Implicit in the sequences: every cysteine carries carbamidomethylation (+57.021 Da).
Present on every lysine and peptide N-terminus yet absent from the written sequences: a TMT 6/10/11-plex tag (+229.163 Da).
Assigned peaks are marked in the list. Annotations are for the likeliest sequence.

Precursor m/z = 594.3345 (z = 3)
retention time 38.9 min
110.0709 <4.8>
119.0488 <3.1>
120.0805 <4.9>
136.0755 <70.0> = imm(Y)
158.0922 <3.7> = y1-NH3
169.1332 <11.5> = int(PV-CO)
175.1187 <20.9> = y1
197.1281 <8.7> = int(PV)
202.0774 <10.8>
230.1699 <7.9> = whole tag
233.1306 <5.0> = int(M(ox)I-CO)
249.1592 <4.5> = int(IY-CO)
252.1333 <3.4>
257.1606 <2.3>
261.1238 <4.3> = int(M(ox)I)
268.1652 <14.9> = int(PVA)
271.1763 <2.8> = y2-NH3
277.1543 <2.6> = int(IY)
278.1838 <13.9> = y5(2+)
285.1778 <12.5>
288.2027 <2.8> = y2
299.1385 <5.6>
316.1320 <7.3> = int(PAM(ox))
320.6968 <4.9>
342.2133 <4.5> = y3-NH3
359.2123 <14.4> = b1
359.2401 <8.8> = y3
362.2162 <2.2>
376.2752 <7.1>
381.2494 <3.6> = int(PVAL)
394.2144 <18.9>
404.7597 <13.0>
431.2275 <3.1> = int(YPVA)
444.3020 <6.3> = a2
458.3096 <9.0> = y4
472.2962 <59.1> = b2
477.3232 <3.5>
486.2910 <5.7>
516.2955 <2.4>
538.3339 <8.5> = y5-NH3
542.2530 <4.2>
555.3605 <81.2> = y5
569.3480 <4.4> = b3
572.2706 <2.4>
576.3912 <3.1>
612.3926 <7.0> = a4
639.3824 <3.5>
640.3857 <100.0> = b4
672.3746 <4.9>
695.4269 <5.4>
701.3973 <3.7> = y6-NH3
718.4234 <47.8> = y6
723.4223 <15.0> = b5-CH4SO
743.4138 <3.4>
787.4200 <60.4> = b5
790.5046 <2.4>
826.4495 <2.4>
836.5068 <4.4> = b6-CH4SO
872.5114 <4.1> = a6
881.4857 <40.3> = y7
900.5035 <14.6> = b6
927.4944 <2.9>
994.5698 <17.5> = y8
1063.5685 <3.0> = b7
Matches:
1) EIPAM(ox)IYYPVALR: very strong
PTMs: oxidation on M5
Monoisotopic mass: 1779.9796 Da
Explained intensity: 83%
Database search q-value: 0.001
Observed mass: 1779.982 Da

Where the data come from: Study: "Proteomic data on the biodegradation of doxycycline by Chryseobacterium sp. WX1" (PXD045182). The origin of the sample is Chryseobacterium sp. P567. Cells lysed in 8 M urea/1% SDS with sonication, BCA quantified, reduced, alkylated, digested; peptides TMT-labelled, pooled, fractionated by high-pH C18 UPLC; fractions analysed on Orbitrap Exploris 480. Sample conditions: strain: WX1; material: cells; time: 24 h; medium: doxycycline degradation medium. The protein sample was treated with trypsin for digestion. Spectra from Orbitrap Exploris 480, fragmentation method HCD.